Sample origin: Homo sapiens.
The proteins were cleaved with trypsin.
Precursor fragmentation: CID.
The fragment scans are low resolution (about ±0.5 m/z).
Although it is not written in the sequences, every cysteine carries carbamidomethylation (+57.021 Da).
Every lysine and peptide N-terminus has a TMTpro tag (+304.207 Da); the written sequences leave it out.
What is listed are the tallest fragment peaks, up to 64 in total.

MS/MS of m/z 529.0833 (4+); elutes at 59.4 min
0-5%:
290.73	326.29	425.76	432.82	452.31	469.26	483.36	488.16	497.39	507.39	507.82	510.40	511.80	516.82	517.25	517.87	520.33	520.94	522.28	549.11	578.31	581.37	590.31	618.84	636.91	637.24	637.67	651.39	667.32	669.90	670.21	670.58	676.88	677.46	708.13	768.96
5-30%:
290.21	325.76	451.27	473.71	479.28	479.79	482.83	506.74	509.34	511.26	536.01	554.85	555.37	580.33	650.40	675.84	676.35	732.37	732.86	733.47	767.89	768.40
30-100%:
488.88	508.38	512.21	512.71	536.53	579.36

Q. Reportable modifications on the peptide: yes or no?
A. The answer is no.

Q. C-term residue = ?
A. Lysine (K).

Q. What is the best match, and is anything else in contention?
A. KISIEGNIAAGK (high)

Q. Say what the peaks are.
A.
| m/z | ion |
|---|---|
| 451.27 | y1 |
| 508.38 | y2 |
| 579.36 | y3 |
| 650.40 | y4 |
| 618.84 | b6 2+ |
| 675.84 | b7 2+ |
| 732.37 | b8 2+ |
| 768.40 | b9 2+ |
| 452.31 | y1 isotope |
| 509.34 | y2 isotope |
| 580.33 | y3 isotope |
| 651.39 | y4 isotope |

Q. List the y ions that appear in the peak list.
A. y1, y2, y3 and y4.

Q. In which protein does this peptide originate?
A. Deoxycytidine kinase (DCK, P27707), residues 23 to 34.

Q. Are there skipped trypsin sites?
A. 1, after K1.